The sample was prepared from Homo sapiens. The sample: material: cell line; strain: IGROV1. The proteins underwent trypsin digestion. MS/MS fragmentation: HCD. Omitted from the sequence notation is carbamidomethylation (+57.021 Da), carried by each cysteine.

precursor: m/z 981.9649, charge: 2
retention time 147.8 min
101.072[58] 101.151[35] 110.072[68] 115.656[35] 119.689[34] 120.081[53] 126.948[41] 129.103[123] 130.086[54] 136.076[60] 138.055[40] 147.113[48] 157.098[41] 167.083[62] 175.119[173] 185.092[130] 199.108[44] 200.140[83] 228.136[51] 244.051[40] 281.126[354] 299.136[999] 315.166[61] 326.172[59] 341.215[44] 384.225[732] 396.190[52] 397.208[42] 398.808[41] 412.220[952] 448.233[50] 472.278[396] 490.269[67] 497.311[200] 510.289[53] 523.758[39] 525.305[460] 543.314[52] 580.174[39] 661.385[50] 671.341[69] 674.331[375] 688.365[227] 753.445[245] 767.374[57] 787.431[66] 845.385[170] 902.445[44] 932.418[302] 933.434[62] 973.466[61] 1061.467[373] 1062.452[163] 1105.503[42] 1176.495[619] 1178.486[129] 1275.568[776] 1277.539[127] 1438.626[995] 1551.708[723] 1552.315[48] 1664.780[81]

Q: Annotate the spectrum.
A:
136.076 → imm. Y
157.098 → a2
167.083 → b2-H2O
175.119 → y1
185.092 → b2
200.140 → int(NI-CO)
228.136 → int(NI)
281.126 → b3-H2O
299.136 → b3
315.166 → int(SNI)
341.215 → int(NIL)
384.225 → a4
412.220 → b4
448.233 → y3
497.311 → a5
525.305 → b5
671.341 → b6-NH3
674.331 → y5
688.365 → b6
787.431 → b7
845.385 → y7
932.418 → y8
933.434 → y16++
973.466 → parent-NH3++
1061.467 → y9
1176.495 → y10
1275.568 → y11
1438.626 → y12
1551.708 → y13
1664.780 → y14

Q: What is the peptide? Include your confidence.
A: PSNILYVDESGNPECLR
P(correct): 99%
Alternatives: nothing close

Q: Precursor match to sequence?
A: The calculated m/z is 981.9649, so the error is 0.0 ppm.

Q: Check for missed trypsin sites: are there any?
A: None.

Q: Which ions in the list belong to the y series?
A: y1, y3, y5, y7, y8, y9, y10, y11, y12, y13, y14 and y16.

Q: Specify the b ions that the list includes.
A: b2, b3, b4, b5, b6 and b7.